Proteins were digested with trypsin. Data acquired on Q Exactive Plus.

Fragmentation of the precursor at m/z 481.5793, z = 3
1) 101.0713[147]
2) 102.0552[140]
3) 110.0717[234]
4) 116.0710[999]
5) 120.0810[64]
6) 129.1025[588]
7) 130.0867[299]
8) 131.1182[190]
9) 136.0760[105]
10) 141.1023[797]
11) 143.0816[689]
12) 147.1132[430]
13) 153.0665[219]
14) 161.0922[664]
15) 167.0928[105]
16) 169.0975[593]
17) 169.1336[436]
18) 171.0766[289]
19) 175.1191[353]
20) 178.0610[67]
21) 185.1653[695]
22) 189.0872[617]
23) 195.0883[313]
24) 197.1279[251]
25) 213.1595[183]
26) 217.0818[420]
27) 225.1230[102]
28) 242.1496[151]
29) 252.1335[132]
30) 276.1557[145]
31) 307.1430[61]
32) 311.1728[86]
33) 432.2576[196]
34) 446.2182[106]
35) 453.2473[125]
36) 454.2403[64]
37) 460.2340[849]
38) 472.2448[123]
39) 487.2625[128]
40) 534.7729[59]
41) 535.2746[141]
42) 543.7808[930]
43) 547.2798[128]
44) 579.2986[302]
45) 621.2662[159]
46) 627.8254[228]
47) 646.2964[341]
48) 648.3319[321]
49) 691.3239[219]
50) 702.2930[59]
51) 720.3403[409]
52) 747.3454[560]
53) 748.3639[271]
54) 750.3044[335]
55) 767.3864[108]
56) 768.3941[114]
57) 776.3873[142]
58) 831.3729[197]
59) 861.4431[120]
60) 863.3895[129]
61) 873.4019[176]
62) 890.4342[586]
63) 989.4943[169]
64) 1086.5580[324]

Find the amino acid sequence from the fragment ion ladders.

Precursor m/z = 481.5793, charge = 3+, neutral mass = 1441.716 Da.

y series, reading in from the C-terminus, initial value water plus a proton (19.018):
y1 147.1132: +128.0954 = K
y2 276.1557: +129.0425 = E
y3 432.2576: +156.1019 = R
y4 547.2798: +115.0222 = D
y5 648.3319: +101.0521 = T
y6 776.3873: +128.0554 = Q
y7 890.4342: +114.0469 = N
y8 989.4943: +99.0601 = V
y9 1086.5580: +97.0637 = P
Gap from the last y ion to MH+: 356.17 = unidentified residues

So far the sequence reads [gap 356.17]PVNQTDREK, with masses in place of the unread parts.

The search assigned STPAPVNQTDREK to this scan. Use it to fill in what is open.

356.17: STPA, 356.170 by calculation
Whole peptide: calculated 1441.716 Da, measured 1441.716.

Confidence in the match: 99%
Ion assignments:
101.0713,imm Q
102.0552,imm E
129.1025,y1-H2O
130.0867,y1-NH3
147.1132,y1
161.0922,a2
171.0766,b2-H2O
189.0872,b2
276.1557,y2
311.1728,int. PVN
432.2576,y3
534.7729,y9-H2O 2+
543.7808,y9 2+
547.2798,y4
579.2986,y10 2+
627.8254,y11 2+
648.3319,y5
776.3873,y6
873.4019,y7-NH3
890.4342,y7
989.4943,y8
1086.5580,y9